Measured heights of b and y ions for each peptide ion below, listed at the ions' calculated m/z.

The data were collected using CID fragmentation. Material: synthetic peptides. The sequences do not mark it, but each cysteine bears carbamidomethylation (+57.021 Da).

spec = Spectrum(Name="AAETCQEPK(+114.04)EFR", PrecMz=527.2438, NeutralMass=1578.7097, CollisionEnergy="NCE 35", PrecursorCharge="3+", x=np.array([175.119, 272.124, 322.187, 347.188, 373.172, 451.230, 460.235, 565.251, 604.280, 629.772, 654.804, 661.261, 693.368, 719.325, 754.844, 790.421, 919.463]), int=np.array([10, 40, 100, 10, 30, 120, 40, 10, 180, 70, 460, 30, 20, 1000, 170, 210, 10]), label=["y1", "b3", "y2", "y4^2", "b4", "y3", "y6^2", "b9^2", "y8^2", "b10^2", "y9^2", "b6", "y4", "y10^2", "y11^2", "y5", "y6"])

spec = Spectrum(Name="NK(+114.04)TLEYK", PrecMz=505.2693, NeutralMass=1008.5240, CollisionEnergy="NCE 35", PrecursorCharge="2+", x=np.array([147.113, 276.655, 286.164, 310.176, 327.179, 350.685, 357.188, 432.217, 439.219, 448.248, 458.236, 552.303, 571.320, 653.350, 700.362, 863.426, 895.488]), int=np.array([40, 20, 10, 690, 20, 20, 440, 60, 290, 530, 100, 180, 70, 1000, 480, 130, 40]), label=["y1", "y4^2", "b4^2", "y2", "y5^2", "b5^2", "b2", "b6^2", "y3", "y6^2", "b3", "y4", "b4", "y5", "b5", "b6", "y6"])

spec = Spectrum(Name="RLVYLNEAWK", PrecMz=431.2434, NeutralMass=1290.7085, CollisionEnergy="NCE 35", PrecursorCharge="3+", x=np.array([135.600, 147.113, 185.134, 202.618, 266.666, 267.140, 270.192, 323.208, 324.161, 333.192, 369.261, 380.703, 404.229, 444.751, 462.235, 480.269, 511.769, 532.324, 533.272, 568.311, 573.309, 645.408, 647.315, 759.451, 760.399, 959.531]), int=np.array([70, 50, 50, 20, 250, 60, 20, 540, 470, 240, 260, 580, 300, 190, 60, 170, 20, 1000, 550, 40, 160, 380, 530, 120, 120, 10]), label=["b2^2", "y1", "b3^2", "y3^2", "b4^2", "y4^2", "b2", "b5^2", "y5^2", "y2", "b3", "y6^2", "y3", "b7^2", "y7^2", "b8^2", "y8^2", "b4", "y4", "y9^2", "b9^2", "b5", "y5", "b6", "y6", "b8"])

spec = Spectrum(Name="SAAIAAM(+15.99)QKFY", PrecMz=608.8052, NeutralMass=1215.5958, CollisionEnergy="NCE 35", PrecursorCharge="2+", x=np.array([182.081, 230.114, 329.150, 343.198, 414.235, 444.734, 457.245, 485.272, 494.252, 518.268, 529.771, 565.289, 585.303, 632.307, 732.339, 760.366, 803.376, 874.413, 888.461, 987.497, 1035.529]), int=np.array([40, 40, 220, 70, 70, 510, 50, 80, 80, 1000, 60, 90, 100, 70, 60, 70, 130, 170, 770, 20, 370]), label=["y1", "b3", "y2", "b4", "b5", "b9^2", "y3", "b6", "y8^2", "b10^2", "y9^2", "y10^2", "y4", "b7", "y5", "b8", "y6", "y7", "b9", "y8", "b10"])

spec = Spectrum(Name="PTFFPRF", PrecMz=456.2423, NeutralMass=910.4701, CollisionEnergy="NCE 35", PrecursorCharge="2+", x=np.array([166.086, 199.108, 322.187, 346.176, 373.703, 407.716, 419.240, 493.245, 566.309, 713.377, 746.398, 814.425]), int=np.array([20, 280, 10, 60, 110, 30, 300, 60, 370, 1000, 30, 240]), label=["y1", "b2", "y2", "b3", "b6^2", "y6^2", "y3", "b4", "y4", "y5", "b6", "y6"])

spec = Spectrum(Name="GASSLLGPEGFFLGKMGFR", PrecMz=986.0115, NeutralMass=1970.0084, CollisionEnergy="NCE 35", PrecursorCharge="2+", x=np.array([303.130, 322.187, 379.209, 416.214, 510.249, 529.298, 551.797, 580.308, 586.320, 638.344, 644.829, 683.372, 693.355, 695.366, 721.866, 731.390, 778.408, 796.911, 808.450, 812.415, 825.421, 834.950, 869.436, 878.466, 898.956, 921.982, 955.518, 957.501, 1016.505, 1102.587, 1159.608, 1163.573, 1276.657, 1288.651, 1333.679, 1385.703, 1442.725, 1461.774, 1555.809, 1592.814, 1755.925, 1796.904]), int=np.array([10, 10, 60, 50, 190, 60, 40, 40, 50, 90, 40, 20, 120, 340, 490, 40, 390, 20, 200, 60, 20, 110, 30, 110, 10, 130, 300, 150, 50, 110, 330, 30, 40, 40, 30, 680, 1000, 40, 200, 70, 20, 30]), label=["b4", "y2", "y3", "b5", "y4", "b6", "y9^2", "y10^2", "b7", "y5", "y11^2", "b8", "y12^2", "y6", "y13^2", "b15^2", "y14^2", "b16^2", "y7", "b9", "b17^2", "y15^2", "b10", "y16^2", "b18^2", "y17^2", "y8", "y18^2", "b11", "y9", "y10", "b12", "b13", "y11", "b14", "y12", "y13", "b15", "y14", "b16", "y16", "b18"])

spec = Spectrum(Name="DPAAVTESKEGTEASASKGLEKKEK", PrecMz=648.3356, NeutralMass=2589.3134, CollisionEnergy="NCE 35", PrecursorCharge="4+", x=np.array([213.087, 284.124, 355.161, 416.250, 425.914, 454.230, 502.611, 514.748, 521.618, 532.345, 555.277, 559.332, 564.632, 593.783, 602.848, 607.330, 636.341, 638.367, 679.355, 684.320, 693.823, 702.888, 713.038, 746.060, 753.412, 769.739, 772.396, 772.857, 774.472, 781.923, 793.419, 815.410, 816.373, 825.769, 831.493, 846.444, 899.447, 954.008, 1018.529]), int=np.array([30, 130, 190, 10, 20, 140, 20, 20, 10, 20, 50, 30, 10, 30, 80, 40, 80, 60, 120, 30, 20, 40, 1000, 410, 40, 310, 40, 30, 20, 110, 700, 40, 30, 10, 20, 90, 10, 30, 10]), label=["b2", "b3", "b4", "y7^2", "y12^3", "b5", "y14^3", "b10^2", "y15^3", "y4", "b6", "y10^2", "y16^3", "b12^2", "y11^2", "y17^3", "y18^3", "y12^2", "y19^3", "b7", "b14^2", "y13^2", "y20^3", "y21^3", "y14^2", "y22^3", "b23^3", "b16^2", "y6", "y15^2", "y23^3", "b24^3", "b17^2", "y24^3", "y7", "y16^2", "b9", "y18^2", "y19^2"])

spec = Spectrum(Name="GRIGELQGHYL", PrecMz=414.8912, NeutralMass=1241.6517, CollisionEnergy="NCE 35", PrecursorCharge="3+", x=np.array([132.102, 214.130, 216.616, 245.126, 257.143, 295.165, 309.156, 313.685, 327.214, 365.698, 377.714, 384.235, 406.225, 432.224, 458.730, 474.754, 489.246, 513.278, 515.272, 556.286, 593.322, 617.304, 626.362, 730.388]), int=np.array([30, 20, 10, 20, 50, 20, 370, 740, 30, 300, 900, 40, 310, 20, 20, 30, 1000, 350, 40, 190, 20, 520, 230, 30]), label=["y1", "b2", "y3^2", "y4^2", "b5^2", "y2", "y5^2", "b6^2", "b3", "y6^2", "b7^2", "b4", "b8^2", "y3", "y8^2", "b9^2", "y4", "b5", "y9^2", "b10^2", "y10^2", "y5", "b6", "y6"])

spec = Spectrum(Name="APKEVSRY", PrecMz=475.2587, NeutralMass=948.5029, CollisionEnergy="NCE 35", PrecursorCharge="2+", x=np.array([169.097, 182.081, 297.192, 338.182, 384.722, 391.214, 425.214, 426.235, 439.740, 524.283, 525.303, 653.325, 768.436, 781.420]), int=np.array([57, 371, 86, 29, 229, 1000, 86, 114, 571, 314, 200, 343, 314, 171]), label=["b2", "y1", "b3", "y2", "b7^2", "y6^2", "y3", "b4", "y7^2", "y4", "b5", "y5", "b7", "y6"])

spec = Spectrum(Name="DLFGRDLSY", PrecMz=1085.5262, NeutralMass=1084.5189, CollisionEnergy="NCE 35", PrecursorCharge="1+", x=np.array([589.309, 653.325, 704.336, 710.347, 817.420, 857.415, 904.452, 970.499]), int=np.array([90, 10, 120, 20, 30, 40, 60, 1000]), label=["b5", "y5", "b6", "y6", "b7", "y7", "b8", "y8"])

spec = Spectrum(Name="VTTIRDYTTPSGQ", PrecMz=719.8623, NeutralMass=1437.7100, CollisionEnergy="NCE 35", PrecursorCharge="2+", x=np.array([291.130, 388.183, 415.255, 489.230, 569.280, 571.356, 574.801, 590.278, 618.317, 619.804, 646.828, 686.383, 753.341, 849.446, 868.368, 950.494, 1024.469, 1051.542, 1235.627, 1238.601, 1292.648]), int=np.array([10, 630, 20, 200, 70, 50, 10, 60, 20, 30, 30, 30, 30, 100, 40, 210, 40, 1000, 30, 20, 50]), label=["y3", "y4", "b4", "y5", "y10^2", "b5", "b10^2", "y6", "b11^2", "y11^2", "b12^2", "b6", "y7", "b7", "y8", "b8", "y9", "b9", "b11", "y11", "b12"])

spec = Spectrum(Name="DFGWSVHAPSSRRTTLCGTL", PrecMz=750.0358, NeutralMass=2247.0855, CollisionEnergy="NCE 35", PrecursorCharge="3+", x=np.array([263.103, 320.124, 461.245, 506.203, 582.811, 593.235, 626.327, 664.333, 674.854, 692.304, 710.372, 778.902, 828.436, 829.363, 871.952, 900.400, 964.992, 993.502, 1008.479, 1059.003]), int=np.array([40, 40, 20, 30, 20, 20, 10, 30, 190, 70, 380, 750, 370, 90, 890, 70, 290, 1000, 20, 70]), label=["b2", "b3", "y8^2", "b4", "y10^2", "b5", "y11^2", "y6", "y12^2", "b6", "y13^2", "y14^2", "y15^2", "b7", "y16^2", "b8", "y17^2", "y18^2", "b18^2", "b19^2"])

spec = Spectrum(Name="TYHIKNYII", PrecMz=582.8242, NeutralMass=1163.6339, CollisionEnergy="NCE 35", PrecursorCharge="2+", x=np.array([245.186, 265.118, 402.177, 408.249, 450.769, 460.735, 515.261, 517.277, 532.300, 643.356, 650.387, 757.399, 763.471, 900.530, 920.462, 1033.547]), int=np.array([20, 10, 80, 10, 400, 110, 90, 1000, 10, 20, 60, 20, 70, 50, 80, 60]), label=["y2", "b2", "b3", "y3", "y7^2", "b7^2", "b4", "b8^2", "y8^2", "b5", "y5", "b6", "y6", "y7", "b7", "b8"])